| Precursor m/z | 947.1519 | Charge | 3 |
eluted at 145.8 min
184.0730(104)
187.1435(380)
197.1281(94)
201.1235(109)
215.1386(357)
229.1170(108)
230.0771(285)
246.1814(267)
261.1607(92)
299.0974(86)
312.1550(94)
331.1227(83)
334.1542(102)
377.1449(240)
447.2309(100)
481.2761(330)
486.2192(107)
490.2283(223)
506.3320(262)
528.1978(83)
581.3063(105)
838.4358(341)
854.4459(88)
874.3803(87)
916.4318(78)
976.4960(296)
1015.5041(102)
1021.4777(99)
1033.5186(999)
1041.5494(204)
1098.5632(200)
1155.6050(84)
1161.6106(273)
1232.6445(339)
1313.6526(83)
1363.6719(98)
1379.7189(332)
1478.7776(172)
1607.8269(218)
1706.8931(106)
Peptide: LTDNSLDNFLVEVFAKGPEEDFIVK [almost certain, 99%]
Elemental formula: C130H199N29O42
Theoretical neutral mass: 2838.4327 Da
Precursor mass error: +0.4 ppm
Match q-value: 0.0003
Observed mass: 2838.434 Da
Assigned peaks:
  187.1435 a2
  197.1281 b2-H2O
  201.1235 internal SL
  215.1386 b2
  229.1170 internal LD
  230.0771 internal DN
  246.1814 y2
  261.1607 internal FL
  312.1550 b3-H2O
  331.1227 internal TDN
  377.1449 internal DNF
  490.2283 internal LDNF
  506.3320 y4
  581.3063 y10++
  976.4960 y8
  1015.5041 y9-H2O
  1033.5186 y9
  1098.5632 y19++
  1161.6106 y10
  1232.6445 y11
  1363.6719 y24++
  1379.7189 y12
  1478.7776 y13
  1706.8931 y15

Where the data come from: The material is from Salmo salar. Sample details: material: blood plasma. Proteins were subjected to digestion with trypsin. The instrument in this experiment was Q Exactive.